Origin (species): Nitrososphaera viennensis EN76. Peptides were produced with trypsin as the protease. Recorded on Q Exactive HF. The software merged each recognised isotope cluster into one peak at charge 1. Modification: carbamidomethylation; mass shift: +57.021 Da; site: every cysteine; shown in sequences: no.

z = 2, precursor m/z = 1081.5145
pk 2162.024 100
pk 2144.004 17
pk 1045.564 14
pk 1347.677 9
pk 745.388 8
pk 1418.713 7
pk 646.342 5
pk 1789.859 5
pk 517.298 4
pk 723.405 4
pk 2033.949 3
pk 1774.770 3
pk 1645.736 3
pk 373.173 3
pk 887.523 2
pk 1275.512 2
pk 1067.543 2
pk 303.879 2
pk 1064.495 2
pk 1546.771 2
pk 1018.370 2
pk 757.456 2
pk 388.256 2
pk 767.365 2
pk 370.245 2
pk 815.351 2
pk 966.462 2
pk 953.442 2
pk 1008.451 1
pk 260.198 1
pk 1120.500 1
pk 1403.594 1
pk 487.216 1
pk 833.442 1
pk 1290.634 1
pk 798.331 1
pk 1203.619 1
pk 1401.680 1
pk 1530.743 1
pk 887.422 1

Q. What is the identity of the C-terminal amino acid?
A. Lysine [K].

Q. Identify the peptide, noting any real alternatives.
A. [Acetyl]-SKDNEQAGSSNDKIEEQLK (confident, 99%)

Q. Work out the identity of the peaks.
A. y2 at 260.198, y3-18 at 370.245, b3 at 373.173, y3 at 388.256, b4 at 487.216, y4 at 517.298, y5 at 646.342, b7-17 at 798.331, b7 at 815.351, y7 at 887.523, b18^2 at 1008.451, y10 at 1203.619, b12 at 1275.512, y12 at 1347.677, y13-17 at 1401.680, b13 at 1403.594, y13 at 1418.713, y14 at 1546.771, b15 at 1645.736, b16 at 1774.770, y16 at 1789.859, precursor at 2162.024

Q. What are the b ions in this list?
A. b3, b4, b7, b12, b13, b15, b16 and b18.

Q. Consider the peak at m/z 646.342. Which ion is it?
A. The ion observed at m/z 646.342 is y5. It represents the last 5 residues (EEQLK), charge 1+.

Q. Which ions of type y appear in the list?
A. y2, y3, y4, y5, y7, y10, y12, y13, y14 and y16.